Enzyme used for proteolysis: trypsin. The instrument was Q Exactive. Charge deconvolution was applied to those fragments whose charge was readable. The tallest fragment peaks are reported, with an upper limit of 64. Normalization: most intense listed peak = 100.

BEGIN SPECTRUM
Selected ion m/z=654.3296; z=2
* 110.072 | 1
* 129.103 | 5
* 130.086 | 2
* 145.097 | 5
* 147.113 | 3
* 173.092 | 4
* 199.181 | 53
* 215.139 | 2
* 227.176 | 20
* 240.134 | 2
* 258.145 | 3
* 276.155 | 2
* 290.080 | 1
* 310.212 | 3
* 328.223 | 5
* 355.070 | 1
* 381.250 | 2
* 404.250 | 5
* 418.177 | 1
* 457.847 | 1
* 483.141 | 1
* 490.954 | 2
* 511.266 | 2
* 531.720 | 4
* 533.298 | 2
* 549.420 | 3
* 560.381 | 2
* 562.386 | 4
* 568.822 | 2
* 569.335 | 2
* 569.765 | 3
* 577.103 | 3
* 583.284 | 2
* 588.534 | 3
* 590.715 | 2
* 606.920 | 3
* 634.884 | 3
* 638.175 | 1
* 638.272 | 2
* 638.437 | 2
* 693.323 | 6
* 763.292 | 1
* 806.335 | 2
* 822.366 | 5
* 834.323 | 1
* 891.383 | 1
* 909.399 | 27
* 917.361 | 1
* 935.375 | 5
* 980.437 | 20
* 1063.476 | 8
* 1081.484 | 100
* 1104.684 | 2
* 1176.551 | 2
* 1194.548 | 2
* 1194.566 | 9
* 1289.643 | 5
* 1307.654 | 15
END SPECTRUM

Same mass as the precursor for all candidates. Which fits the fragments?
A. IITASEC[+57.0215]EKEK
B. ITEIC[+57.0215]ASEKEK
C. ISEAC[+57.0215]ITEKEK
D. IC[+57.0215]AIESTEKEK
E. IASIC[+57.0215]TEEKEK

Answer: A, IITASEC[+57.0215]EKEK. Match counts for b and y ions: 12 for A, 6 for B, 5 for C, 5 for D and 5 for E.

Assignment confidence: firm
Interpreted peaks:
- 147.113: y1
- 276.155: y2
- 404.250: y3
- 533.298: y4
- 693.323: y5
- 822.366: y6
- 909.399: y7
- 980.437: y8
- 1081.484: y9
- 1194.566: y10
- 227.176: b2
- 328.223: b3
- 129.103: y1-H2O
- 130.086: y1-NH3
- 258.145: y2-H2O
- 891.383: y7-H2O
- 1063.476: y9-H2O
- 1176.551: y10-H2O
- 310.212: b3-H2O
- 381.250: b4-H2O
- 199.181: a2
- 1307.654: parent
- 145.097: internal TA-CO
- 173.092: internal TA
- 215.139: internal IT
- 290.080: internal EC[+57.0215]
- 418.177: internal C[+57.0215]EK